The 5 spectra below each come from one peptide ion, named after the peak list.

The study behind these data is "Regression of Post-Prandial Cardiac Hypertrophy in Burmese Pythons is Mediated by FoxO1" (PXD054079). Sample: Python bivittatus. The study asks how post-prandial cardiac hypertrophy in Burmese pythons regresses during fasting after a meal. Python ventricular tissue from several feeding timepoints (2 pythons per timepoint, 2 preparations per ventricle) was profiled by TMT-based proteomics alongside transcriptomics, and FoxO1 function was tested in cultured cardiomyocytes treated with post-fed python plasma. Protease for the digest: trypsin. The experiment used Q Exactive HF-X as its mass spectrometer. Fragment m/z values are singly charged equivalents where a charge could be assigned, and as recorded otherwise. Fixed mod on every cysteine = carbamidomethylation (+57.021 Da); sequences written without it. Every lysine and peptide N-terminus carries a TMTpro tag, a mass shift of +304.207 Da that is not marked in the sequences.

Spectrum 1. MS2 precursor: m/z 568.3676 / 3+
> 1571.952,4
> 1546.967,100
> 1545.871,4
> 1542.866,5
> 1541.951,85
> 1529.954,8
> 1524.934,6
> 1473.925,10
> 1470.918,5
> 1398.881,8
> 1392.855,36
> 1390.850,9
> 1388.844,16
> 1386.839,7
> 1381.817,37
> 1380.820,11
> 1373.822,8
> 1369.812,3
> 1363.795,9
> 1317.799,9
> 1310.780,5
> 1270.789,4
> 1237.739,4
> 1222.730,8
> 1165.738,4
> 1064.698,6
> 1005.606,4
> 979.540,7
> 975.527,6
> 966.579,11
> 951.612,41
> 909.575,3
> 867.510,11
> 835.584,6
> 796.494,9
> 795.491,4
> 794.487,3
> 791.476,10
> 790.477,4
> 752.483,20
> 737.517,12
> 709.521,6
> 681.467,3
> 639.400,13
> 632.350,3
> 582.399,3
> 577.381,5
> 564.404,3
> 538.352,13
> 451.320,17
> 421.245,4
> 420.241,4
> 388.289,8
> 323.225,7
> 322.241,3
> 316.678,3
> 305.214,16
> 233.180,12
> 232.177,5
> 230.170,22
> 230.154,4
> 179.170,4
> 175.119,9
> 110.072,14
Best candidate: KVDLTSK
Assignment confidence: confident, 99%
Lower-ranked matches: -
Fragment matches:
> 1571.952,4 = none
> 1546.967,100 = none
> 1545.871,4 = none
> 1542.866,5 = none
> 1541.951,85 = none
> 1529.954,8 = none
> 1524.934,6 = none
> 1473.925,10 = none
> 1470.918,5 = none
> 1398.881,8 = none
> 1392.855,36 = none
> 1390.850,9 = none
> 1388.844,16 = none
> 1386.839,7 = none
> 1381.817,37 = none
> 1380.820,11 = none
> 1373.822,8 = none
> 1369.812,3 = none
> 1363.795,9 = none
> 1317.799,9 = none
> 1310.780,5 = none
> 1270.789,4 = none
> 1237.739,4 = none
> 1222.730,8 = none
> 1165.738,4 = b5+
> 1064.698,6 = b4+
> 1005.606,4 = none
> 979.540,7 = none
> 975.527,6 = none
> 966.579,11 = y6+
> 951.612,41 = b3+
> 909.575,3 = none
> 867.510,11 = y5+
> 835.584,6 = none
> 796.494,9 = none
> 795.491,4 = none
> 794.487,3 = none
> 791.476,10 = none
> 790.477,4 = none
> 752.483,20 = y4+
> 737.517,12 = b1+
> 709.521,6 = a1+
> 681.467,3 = none
> 639.400,13 = y3+
> 632.350,3 = none
> 582.399,3 = none
> 577.381,5 = none
> 564.404,3 = none
> 538.352,13 = y2+
> 451.320,17 = y1+
> 421.245,4 = none
> 420.241,4 = none
> 388.289,8 = none
> 323.225,7 = none
> 322.241,3 = none
> 316.678,3 = none
> 305.214,16 = intact tag
> 233.180,12 = none
> 232.177,5 = none
> 230.170,22 = none
> 230.154,4 = none
> 179.170,4 = none
> 175.119,9 = none
> 110.072,14 = none

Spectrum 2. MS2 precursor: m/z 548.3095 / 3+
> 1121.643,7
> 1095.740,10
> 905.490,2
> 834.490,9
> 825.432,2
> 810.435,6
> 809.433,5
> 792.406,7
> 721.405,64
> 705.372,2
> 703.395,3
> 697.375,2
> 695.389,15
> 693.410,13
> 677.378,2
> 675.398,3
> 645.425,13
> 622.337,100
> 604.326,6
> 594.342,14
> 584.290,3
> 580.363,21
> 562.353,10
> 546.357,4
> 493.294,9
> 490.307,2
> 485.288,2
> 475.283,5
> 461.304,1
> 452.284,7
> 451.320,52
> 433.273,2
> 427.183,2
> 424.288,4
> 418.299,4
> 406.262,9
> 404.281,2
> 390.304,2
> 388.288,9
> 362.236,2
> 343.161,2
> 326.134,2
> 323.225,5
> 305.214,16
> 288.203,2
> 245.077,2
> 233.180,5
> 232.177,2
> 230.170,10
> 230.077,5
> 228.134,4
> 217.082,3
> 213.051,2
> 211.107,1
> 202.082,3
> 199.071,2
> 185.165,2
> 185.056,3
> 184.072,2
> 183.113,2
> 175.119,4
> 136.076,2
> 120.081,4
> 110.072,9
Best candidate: TSEVLNDEK
Assignment confidence: confident, 99%
Lower-ranked matches: -
Fragment matches:
> 1121.643,7 = none
> 1095.740,10 = none
> 905.490,2 = y5-NH3+
> 834.490,9 = b5+
> 825.432,2 = none
> 810.435,6 = none
> 809.433,5 = y4+
> 792.406,7 = y4-NH3+
> 721.405,64 = b4+
> 705.372,2 = none
> 703.395,3 = b4-H2O+
> 697.375,2 = none
> 695.389,15 = y3+
> 693.410,13 = a4+
> 677.378,2 = y3-H2O+
> 675.398,3 = none
> 645.425,13 = none
> 622.337,100 = b3+
> 604.326,6 = b3-H2O+
> 594.342,14 = a3+
> 584.290,3 = none
> 580.363,21 = y2+
> 562.353,10 = y2-H2O+
> 546.357,4 = none
> 493.294,9 = b2+
> 490.307,2 = none
> 485.288,2 = none
> 475.283,5 = b2-H2O+
> 461.304,1 = none
> 452.284,7 = none
> 451.320,52 = y1+
> 433.273,2 = none
> 427.183,2 = none
> 424.288,4 = none
> 418.299,4 = none
> 406.262,9 = b1+
> 404.281,2 = none
> 390.304,2 = none
> 388.288,9 = none
> 362.236,2 = none
> 343.161,2 = int LND
> 326.134,2 = none
> 323.225,5 = none
> 305.214,16 = intact tag
> 288.203,2 = none
> 245.077,2 = int DE
> 233.180,5 = none
> 232.177,2 = none
> 230.170,10 = none
> 230.077,5 = int ND
> 228.134,4 = int LN
> 217.082,3 = int SE
> 213.051,2 = none
> 211.107,1 = none
> 202.082,3 = int ND-CO
> 199.071,2 = int SE-H2O
> 185.165,2 = none
> 185.056,3 = none
> 184.072,2 = none
> 183.113,2 = none
> 175.119,4 = none
> 136.076,2 = none
> 120.081,4 = none
> 110.072,9 = none

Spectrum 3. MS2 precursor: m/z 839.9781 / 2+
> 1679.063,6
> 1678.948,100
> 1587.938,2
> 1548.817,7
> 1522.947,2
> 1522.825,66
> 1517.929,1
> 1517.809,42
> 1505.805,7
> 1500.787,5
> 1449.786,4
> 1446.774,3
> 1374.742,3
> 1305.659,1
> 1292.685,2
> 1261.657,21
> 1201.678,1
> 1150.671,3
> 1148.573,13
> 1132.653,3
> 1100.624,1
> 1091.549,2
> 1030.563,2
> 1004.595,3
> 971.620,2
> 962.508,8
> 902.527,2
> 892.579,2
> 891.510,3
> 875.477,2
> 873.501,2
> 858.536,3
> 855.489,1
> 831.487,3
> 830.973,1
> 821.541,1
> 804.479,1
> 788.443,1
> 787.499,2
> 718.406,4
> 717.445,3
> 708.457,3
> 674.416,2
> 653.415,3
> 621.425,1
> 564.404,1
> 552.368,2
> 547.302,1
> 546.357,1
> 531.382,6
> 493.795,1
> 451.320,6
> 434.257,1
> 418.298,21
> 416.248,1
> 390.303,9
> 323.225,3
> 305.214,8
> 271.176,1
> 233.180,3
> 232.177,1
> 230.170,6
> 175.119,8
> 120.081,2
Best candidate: IIGESSLQCVLR
Assignment confidence: confident, 99%
Lower-ranked matches: -
Fragment matches:
> 1679.063,6 = none
> 1678.948,100 = prec+
> 1587.938,2 = none
> 1548.817,7 = none
> 1522.947,2 = none
> 1522.825,66 = none
> 1517.929,1 = none
> 1517.809,42 = none
> 1505.805,7 = none
> 1500.787,5 = none
> 1449.786,4 = none
> 1446.774,3 = none
> 1374.742,3 = none
> 1305.659,1 = none
> 1292.685,2 = b9+
> 1261.657,21 = y11+
> 1201.678,1 = none
> 1150.671,3 = none
> 1148.573,13 = y10+
> 1132.653,3 = b8+
> 1100.624,1 = none
> 1091.549,2 = y9+
> 1030.563,2 = none
> 1004.595,3 = b7+
> 971.620,2 = none
> 962.508,8 = y8+
> 902.527,2 = none
> 892.579,2 = none
> 891.510,3 = b6+
> 875.477,2 = y7+
> 873.501,2 = b6-H2O+
> 858.536,3 = none
> 855.489,1 = none
> 831.487,3 = none
> 830.973,1 = prec-H2O++
> 821.541,1 = none
> 804.479,1 = b5+
> 788.443,1 = y6+
> 787.499,2 = none
> 718.406,4 = none
> 717.445,3 = b4+
> 708.457,3 = none
> 674.416,2 = none
> 653.415,3 = none
> 621.425,1 = none
> 564.404,1 = none
> 552.368,2 = none
> 547.302,1 = y4+
> 546.357,1 = none
> 531.382,6 = b2+
> 493.795,1 = none
> 451.320,6 = none
> 434.257,1 = none
> 418.298,21 = b1+
> 416.248,1 = none
> 390.303,9 = a1+
> 323.225,3 = none
> 305.214,8 = intact tag
> 271.176,1 = y2-NH3+
> 233.180,3 = none
> 232.177,1 = none
> 230.170,6 = none
> 175.119,8 = y1+
> 120.081,2 = none

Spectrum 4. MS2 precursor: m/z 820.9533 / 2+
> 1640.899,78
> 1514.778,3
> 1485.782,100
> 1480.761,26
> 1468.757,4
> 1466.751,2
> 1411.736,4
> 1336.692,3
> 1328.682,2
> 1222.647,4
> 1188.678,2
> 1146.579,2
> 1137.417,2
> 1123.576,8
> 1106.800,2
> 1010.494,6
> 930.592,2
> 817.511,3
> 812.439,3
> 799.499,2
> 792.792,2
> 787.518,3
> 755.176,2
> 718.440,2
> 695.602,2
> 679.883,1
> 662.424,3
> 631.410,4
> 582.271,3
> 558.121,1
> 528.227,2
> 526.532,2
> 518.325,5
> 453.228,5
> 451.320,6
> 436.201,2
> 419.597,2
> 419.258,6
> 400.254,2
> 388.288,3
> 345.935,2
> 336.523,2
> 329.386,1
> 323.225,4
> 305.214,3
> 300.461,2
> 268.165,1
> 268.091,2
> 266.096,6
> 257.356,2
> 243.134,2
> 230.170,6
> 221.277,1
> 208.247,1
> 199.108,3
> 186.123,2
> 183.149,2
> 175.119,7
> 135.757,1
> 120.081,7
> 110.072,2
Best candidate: NVISVLEEFMR
Assignment confidence: confident, 99%
Lower-ranked matches: -
Fragment matches:
> 1640.899,78 = prec+
> 1514.778,3 = none
> 1485.782,100 = none
> 1480.761,26 = none
> 1468.757,4 = none
> 1466.751,2 = none
> 1411.736,4 = none
> 1336.692,3 = none
> 1328.682,2 = none
> 1222.647,4 = y10+
> 1188.678,2 = b8+
> 1146.579,2 = none
> 1137.417,2 = none
> 1123.576,8 = y9+
> 1106.800,2 = none
> 1010.494,6 = y8+
> 930.592,2 = b6+
> 817.511,3 = b5+
> 812.439,3 = prec-NH3++
> 799.499,2 = b5-H2O+
> 792.792,2 = none
> 787.518,3 = none
> 755.176,2 = none
> 718.440,2 = b4+
> 695.602,2 = none
> 679.883,1 = none
> 662.424,3 = none
> 631.410,4 = b3+
> 582.271,3 = y4+
> 558.121,1 = none
> 528.227,2 = none
> 526.532,2 = none
> 518.325,5 = b2+
> 453.228,5 = y3+
> 451.320,6 = none
> 436.201,2 = y3-NH3+
> 419.597,2 = none
> 419.258,6 = b1+
> 400.254,2 = none
> 388.288,3 = none
> 345.935,2 = none
> 336.523,2 = none
> 329.386,1 = none
> 323.225,4 = none
> 305.214,3 = intact tag
> 300.461,2 = none
> 268.165,1 = none
> 268.091,2 = none
> 266.096,6 = none
> 257.356,2 = none
> 243.134,2 = none
> 230.170,6 = none
> 221.277,1 = none
> 208.247,1 = none
> 199.108,3 = none
> 186.123,2 = none
> 183.149,2 = none
> 175.119,7 = y1+
> 135.757,1 = none
> 120.081,7 = F immonium
> 110.072,2 = none

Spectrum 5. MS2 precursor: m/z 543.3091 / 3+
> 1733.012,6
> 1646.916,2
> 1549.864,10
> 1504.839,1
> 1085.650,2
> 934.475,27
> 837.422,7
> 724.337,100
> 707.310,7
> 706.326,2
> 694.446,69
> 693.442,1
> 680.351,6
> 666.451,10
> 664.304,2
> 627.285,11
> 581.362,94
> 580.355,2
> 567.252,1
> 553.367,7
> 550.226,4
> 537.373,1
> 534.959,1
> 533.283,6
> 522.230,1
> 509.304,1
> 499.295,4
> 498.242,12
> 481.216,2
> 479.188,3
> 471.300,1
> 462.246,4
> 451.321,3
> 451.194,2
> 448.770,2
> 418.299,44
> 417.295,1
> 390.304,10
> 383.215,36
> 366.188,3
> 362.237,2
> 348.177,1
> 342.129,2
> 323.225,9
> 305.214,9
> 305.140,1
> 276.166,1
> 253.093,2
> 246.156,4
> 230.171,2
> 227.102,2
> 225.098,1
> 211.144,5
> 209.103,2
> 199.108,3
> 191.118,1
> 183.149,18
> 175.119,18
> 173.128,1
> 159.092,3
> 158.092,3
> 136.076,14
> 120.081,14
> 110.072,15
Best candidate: IYIPLPEDHAR
Assignment confidence: confident, 99%
Lower-ranked matches: -
Fragment matches:
> 1733.012,6 = none
> 1646.916,2 = none
> 1549.864,10 = none
> 1504.839,1 = none
> 1085.650,2 = none
> 934.475,27 = y8+
> 837.422,7 = y7+
> 724.337,100 = y6+
> 707.310,7 = y6-NH3+
> 706.326,2 = y6-H2O+
> 694.446,69 = b3+
> 693.442,1 = none
> 680.351,6 = none
> 666.451,10 = a3+
> 664.304,2 = none
> 627.285,11 = y5+
> 581.362,94 = b2+
> 580.355,2 = none
> 567.252,1 = none
> 553.367,7 = a2+
> 550.226,4 = int PEDHA
> 537.373,1 = none
> 534.959,1 = none
> 533.283,6 = none
> 522.230,1 = none
> 509.304,1 = none
> 499.295,4 = none
> 498.242,12 = y4+
> 481.216,2 = y4-NH3+
> 479.188,3 = int PEDH
> 471.300,1 = none
> 462.246,4 = none
> 451.321,3 = none
> 451.194,2 = none
> 448.770,2 = none
> 418.299,44 = b1+
> 417.295,1 = none
> 390.304,10 = a1+
> 383.215,36 = y3+
> 366.188,3 = y3-NH3+
> 362.237,2 = none
> 348.177,1 = none
> 342.129,2 = int PED
> 323.225,9 = none
> 305.214,9 = intact tag
> 305.140,1 = y5-H2O++
> 276.166,1 = none
> 253.093,2 = int DH
> 246.156,4 = y2+
> 230.171,2 = none
> 227.102,2 = int PE
> 225.098,1 = int DH-CO
> 211.144,5 = int IP
> 209.103,2 = int HA
> 199.108,3 = int PE-CO
> 191.118,1 = none
> 183.149,18 = int IP-CO
> 175.119,18 = y1+
> 173.128,1 = none
> 159.092,3 = none
> 158.092,3 = y1-NH3+
> 136.076,14 = Y immonium
> 120.081,14 = none
> 110.072,15 = H immonium